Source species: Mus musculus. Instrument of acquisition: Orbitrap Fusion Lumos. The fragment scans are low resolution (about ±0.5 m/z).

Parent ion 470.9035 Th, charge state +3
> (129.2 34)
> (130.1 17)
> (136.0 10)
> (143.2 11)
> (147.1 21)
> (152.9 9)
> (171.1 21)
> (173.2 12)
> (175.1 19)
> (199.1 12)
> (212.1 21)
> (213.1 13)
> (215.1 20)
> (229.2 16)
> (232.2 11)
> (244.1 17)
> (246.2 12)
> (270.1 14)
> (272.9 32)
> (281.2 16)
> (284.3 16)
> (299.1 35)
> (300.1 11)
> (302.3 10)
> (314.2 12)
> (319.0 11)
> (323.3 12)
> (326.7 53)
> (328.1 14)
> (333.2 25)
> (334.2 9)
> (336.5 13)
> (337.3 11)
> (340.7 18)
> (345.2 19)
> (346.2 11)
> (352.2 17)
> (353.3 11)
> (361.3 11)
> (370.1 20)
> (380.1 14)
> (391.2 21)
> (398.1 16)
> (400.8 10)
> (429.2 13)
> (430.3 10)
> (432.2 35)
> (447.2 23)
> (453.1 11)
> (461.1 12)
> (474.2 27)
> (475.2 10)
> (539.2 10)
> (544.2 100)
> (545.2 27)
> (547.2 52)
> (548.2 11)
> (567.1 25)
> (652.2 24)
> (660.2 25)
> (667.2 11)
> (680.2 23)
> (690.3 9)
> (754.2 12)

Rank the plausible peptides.
KDFM[Oxidation]ESLPNSVK
ID confidence: 0.99
Next best: none

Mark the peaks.
y1-H2O (129.2) | y1 (147.1) | b2 (244.1) | y2 (246.2) | y5^2 (272.9) | y3 (333.2) | b3 (391.2) | y4-H2O (429.2) | y4 (447.2) | y5 (544.2) | y5 isotope (545.2) | b5 (667.2) | b6 (754.2)

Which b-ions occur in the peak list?
b2, b3, b5 and b6.

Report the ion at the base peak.
The ion y5 accounts for m/z 544.2: the last 5 residues (PNSVK), charge 1+.

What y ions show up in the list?
y1, y2, y3, y4 and y5.

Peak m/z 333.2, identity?
m/z 333.2 represents y3, namely the last 3 residues (SVK), charge 1+.